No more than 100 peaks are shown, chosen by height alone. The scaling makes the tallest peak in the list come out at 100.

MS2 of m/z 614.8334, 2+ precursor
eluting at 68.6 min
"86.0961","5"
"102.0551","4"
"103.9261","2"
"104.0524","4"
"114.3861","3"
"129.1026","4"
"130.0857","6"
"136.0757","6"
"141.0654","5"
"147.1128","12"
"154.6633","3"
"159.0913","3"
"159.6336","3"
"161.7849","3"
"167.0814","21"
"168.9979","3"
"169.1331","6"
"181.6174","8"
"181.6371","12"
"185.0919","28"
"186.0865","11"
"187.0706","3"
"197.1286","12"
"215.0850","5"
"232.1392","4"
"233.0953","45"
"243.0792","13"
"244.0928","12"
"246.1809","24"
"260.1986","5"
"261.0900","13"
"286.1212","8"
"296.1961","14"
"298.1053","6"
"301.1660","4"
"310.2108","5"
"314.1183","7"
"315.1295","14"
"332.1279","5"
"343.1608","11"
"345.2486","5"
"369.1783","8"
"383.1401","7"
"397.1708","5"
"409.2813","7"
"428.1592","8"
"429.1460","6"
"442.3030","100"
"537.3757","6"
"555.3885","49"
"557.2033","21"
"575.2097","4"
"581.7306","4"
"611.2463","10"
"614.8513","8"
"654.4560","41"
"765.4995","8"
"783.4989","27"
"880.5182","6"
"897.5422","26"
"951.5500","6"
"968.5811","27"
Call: EMANEVLPVVK - very strong, 99%
Formula: C54H93N13O17S; Monoisotopic mass: 1227.6533 Da; Mass error: -0.9 ppm; Cleavages seen: 9 of 10; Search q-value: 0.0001; Measured neutral mass: 1227.652 Da; Peptide ends: one end was not made by the enzyme; Order taken from the database: E1-M2
Fragment matches: immonium L/I = 86.10 | a1 = 102.06 | immonium M = 104.05 | y1-H2O = 129.10 | y1-NH3 = 130.09 | y1 = 147.11 | internal-PV-CO = 169.13 | internal-AN = 186.09 | internal-PV = 197.13 | a2 = 233.10 | b2-H2O = 243.08 | internal-NE = 244.09 | y2 = 246.18 | b2 = 261.09 | internal-PVV = 296.20 | internal-VLP = 310.21 | b3-H2O = 314.12 | internal-ANE = 315.13 | b3 = 332.13 | internal-NEV = 343.16 | y3 = 345.25 | internal-VLPV = 409.28 | b4-H2O = 428.16 | b4-NH3 = 429.15 | y4 = 442.30 | y5 = 555.39 | b5-H2O = 557.20 | b5 = 575.21 | y6 = 654.46 | y7 = 783.50 | y8-NH3 = 880.52 | y8 = 897.54 | y9-NH3 = 951.55 | y9 = 968.58

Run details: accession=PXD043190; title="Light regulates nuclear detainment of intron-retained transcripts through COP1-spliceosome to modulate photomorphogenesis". This sample is of Arabidopsis thaliana origin. The study asks how light and the E3 ligase COP1 control intron retention and nuclear detainment of intron-retained transcripts through the spliceosome during Arabidopsis seedling photomorphogenesis. For this proteomics part, tagged dominant cop1-6 suppressor proteins (DCS1–DCS6) were immunoprecipitated from overexpression lines, and co-purified proteins were identified to define the DCS interactomes and their links to the spliceosome. Experimental condition: genotype: DCS1 overexpression (YFP tag); treatment: immunoprecipitation bait DCS1 (YFP tag). Protease used: trypsin. Acquired on Orbitrap Fusion with HCD.